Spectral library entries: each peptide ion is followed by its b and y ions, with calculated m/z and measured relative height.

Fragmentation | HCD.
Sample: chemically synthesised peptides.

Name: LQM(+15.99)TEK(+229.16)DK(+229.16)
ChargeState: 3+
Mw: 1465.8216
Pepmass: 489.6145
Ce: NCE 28
masses: [242.1499,376.2757,389.1853,424.7839,488.7704,490.2330,491.3027,539.8290,613.3467]
heights: [204,75,86,129,43,602,86,452,1000]
assignment: ["b2","y1","b3","y3^2","b6^2","b4","y2","y5^2","y6^2"]

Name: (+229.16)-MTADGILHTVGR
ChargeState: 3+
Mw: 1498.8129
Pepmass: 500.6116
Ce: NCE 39
masses: [175.1190,232.1404,285.1613,331.2088,341.7034,361.2107,426.7561,432.2565,462.2584,533.2955,569.3154,570.3120,648.3224,682.3995,705.3439,818.4280,852.5050,931.5120,967.5320]
heights: [190,100,450,250,70,170,30,920,170,180,670,170,450,250,1000,340,20,100,20]
assignment: ["y1","y2","y5^2","y3","y6^2","b1","y8^2","y4","b2","b3","y5","y11^2","b4","y6","b5","b6","y8","b7","y9"]

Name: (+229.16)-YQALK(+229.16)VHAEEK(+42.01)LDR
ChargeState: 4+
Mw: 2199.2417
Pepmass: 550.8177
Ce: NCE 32
masses: [175.1190,287.1714,290.1459,351.6927,393.2336,403.2299,433.6044,451.7325,457.2834,500.2976,520.2620,521.2921,531.8392,543.3118,569.7962,573.3355,581.3734,592.3292,600.0136,637.7083,649.9029,676.0507,685.4214,702.3781,705.4133,748.4252,749.9427,814.4641,831.4207,902.4578,1039.5167,1138.5851]
heights: [190,10,30,10,10,90,350,40,200,190,150,50,660,140,30,130,1000,110,120,20,180,200,40,190,10,40,20,30,230,320,60,10]
assignment: ["y1","y4^2","y2","y5^2","b1","y3","b7^3","y7^2","b8^3","b9^3","y8^2","b2","b5^2","b10^3","y9^2","y4","b6^2","b3","b11^3","b12^3","b7^2","b13^3","b8^2","y5","b4","y10^2","b9^2","b10^2","y6","y7","y8","y9"]

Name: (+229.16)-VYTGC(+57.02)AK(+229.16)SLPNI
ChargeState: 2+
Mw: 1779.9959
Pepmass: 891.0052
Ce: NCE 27
masses: [246.1448,329.2386,343.1976,456.2816,492.3019,593.3496,619.8520,650.3711,663.3680,719.9100,726.8895,768.4365,810.4017,825.4579,881.4388,900.5716,971.6087,1188.6608,1238.6968,1289.7085,1325.7288,1438.8129,1452.7719]
heights: [10,140,180,20,70,50,100,10,140,1000,10,30,20,190,20,20,20,30,10,30,20,70,60]
assignment: ["y2","b1","y3","y4","b2","b3","b7^2","b4","b8^2","b9^2","y11^2","b10^2","b5","b11^2","b6","y6","y7","y9","b7","y10","b8","b9","y11"]

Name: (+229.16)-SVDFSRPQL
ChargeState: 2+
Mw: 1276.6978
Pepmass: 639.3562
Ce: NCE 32
masses: [260.1605,317.2022,357.2133,416.2707,461.2532,509.7796,513.3143,531.2976,573.8089,600.3464,678.3660,747.4148,765.3980,862.4418,921.4991,961.5101]
heights: [41,219,466,123,753,27,14,1000,205,55,164,753,110,151,68,110]
assignment: ["y2","b1","y3","b2","b6^2","b7^2","y4","b3","b8^2","y5","b4","y6","b5","y7","b6","y8"]

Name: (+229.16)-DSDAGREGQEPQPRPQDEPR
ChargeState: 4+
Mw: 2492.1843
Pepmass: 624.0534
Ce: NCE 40
masses: [175.1190,272.1717,345.1971,371.1799,401.2143,416.2115,432.2292,480.7328,497.7569,509.2436,516.2413,547.2561,573.2729,584.9536,610.3126,618.2932,637.7941,644.2998,649.6524,659.9907,675.3147,686.3206,698.3330,717.0054,738.8631,741.3526,750.3499,767.3738,773.6981,798.8762,831.8951,925.4531]
heights: [220,1000,70,20,150,60,40,10,50,20,20,470,110,50,290,70,330,20,190,10,80,50,500,40,20,410,140,70,20,20,60,20]
assignment: ["y1","y2","b1","y6^2","y3","b6^2","b2","b7^2","y8^2","b8^2","y4","b3","b9^2","b14^3","y10^2","b4","b10^2","y5","y17^3","b16^3","b5","b11^2","b17^3","y19^3","y12^2","y6","b12^2","y13^2","b19^3","b13^2","y14^2","b15^2"]